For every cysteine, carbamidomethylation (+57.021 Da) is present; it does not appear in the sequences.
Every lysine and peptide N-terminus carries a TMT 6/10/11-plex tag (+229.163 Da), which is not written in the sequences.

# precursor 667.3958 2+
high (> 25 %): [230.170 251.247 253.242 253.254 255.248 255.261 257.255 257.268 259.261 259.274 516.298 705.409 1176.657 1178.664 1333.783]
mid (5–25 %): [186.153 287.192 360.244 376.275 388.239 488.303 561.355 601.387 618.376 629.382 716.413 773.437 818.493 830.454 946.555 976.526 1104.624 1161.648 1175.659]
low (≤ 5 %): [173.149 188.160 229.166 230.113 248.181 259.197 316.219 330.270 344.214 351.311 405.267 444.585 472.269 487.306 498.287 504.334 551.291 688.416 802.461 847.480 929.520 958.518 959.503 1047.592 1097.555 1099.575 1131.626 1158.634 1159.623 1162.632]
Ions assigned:
y1 +K 376.275
y2 +Q 504.334
y3 +G 561.355
y4 +G 618.376
y5 +S 705.409
y6 +L 818.493
y7 +Q 946.555
y8 +T 1047.592
b1 +G 287.192
b2 +T 388.239
b3 +Q 516.298
b4 +L 629.382
b5 +S 716.413
b6 +G 773.437
b7 +G 830.454
b8 +Q 958.518
y2-NH3 487.306
y7-NH3 929.520
b3-H2O 498.287
a1 259.197
a2 360.244
a3 488.303
a4 601.387
a5 688.416
a7 802.461
prec 1333.783
intact tag 230.170
Peptide: GTQLSGGQK
ID confidence: near certain, 99%
Also possible: none close
Modifications: only the fixed ones
Formula: C51[13C]8H102N14[15N]2O18
Calculated mass: 1332.7767 Da
Error: +0.3 ppm
Share of listed intensity explained: 31%
Bond coverage: 8 of 8

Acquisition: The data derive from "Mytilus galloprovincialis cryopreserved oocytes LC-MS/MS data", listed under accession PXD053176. Sampled organism(s): Mytilus galloprovincialis. Recorded for this sample: material: oocytes; multiplexed conditions: seawater control, DMSO 1.5 M, ethylene glycol 1.5 M, each cryoprotectant with flash freezing or monitored slow freezing; fraction: 5. The digesting enzyme was trypsin. Data acquired on LTQ Orbitrap Elite.